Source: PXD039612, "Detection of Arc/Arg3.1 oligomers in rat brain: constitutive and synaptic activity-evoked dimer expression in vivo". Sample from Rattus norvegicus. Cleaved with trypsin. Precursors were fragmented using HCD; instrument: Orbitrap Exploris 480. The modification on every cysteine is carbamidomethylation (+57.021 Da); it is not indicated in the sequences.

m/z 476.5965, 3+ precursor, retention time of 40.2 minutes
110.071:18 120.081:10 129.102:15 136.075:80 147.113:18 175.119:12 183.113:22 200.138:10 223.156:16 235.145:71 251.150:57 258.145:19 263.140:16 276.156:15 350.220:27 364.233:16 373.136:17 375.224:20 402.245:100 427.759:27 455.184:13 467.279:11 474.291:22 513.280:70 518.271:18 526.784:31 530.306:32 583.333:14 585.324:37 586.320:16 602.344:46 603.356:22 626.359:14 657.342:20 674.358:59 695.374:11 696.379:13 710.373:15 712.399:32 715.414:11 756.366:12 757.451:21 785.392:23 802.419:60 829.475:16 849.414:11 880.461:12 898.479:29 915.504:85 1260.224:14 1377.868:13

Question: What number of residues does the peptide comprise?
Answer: It contains 13 residues.

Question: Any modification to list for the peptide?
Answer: No, none to report.

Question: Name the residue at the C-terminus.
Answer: The residue is arginine (R).

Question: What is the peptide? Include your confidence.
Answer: YVLHIQGSQGIGR
Est. probability: 0.99

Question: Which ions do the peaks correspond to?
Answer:
110.071: Imm-H
136.075: Imm-Y
175.119: y1
223.156: int. LH-CO
235.145: a2
251.150: int. LH
263.140: b2
350.220: int. VLH
364.233: int. LHI
402.245: y4
513.280: b4
518.271: y10-NH3^2
526.784: y10^2
530.306: y5
583.333: y11^2
674.358: y7
785.392: y8-NH3
802.419: y8
880.461: b8-H2O
898.479: b8
915.504: y9

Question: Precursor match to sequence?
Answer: Theoretical m/z 476.5966; mass error -0.3 ppm.

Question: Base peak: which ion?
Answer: The annotation at m/z 402.245 is y4, which stands for the last 4 residues (GIGR), charge 1+.

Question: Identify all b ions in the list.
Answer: b2, b4 and b8.

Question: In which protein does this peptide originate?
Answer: Sodium-dependent proline transporter (Slc6a7, P28573), residues 197 to 209.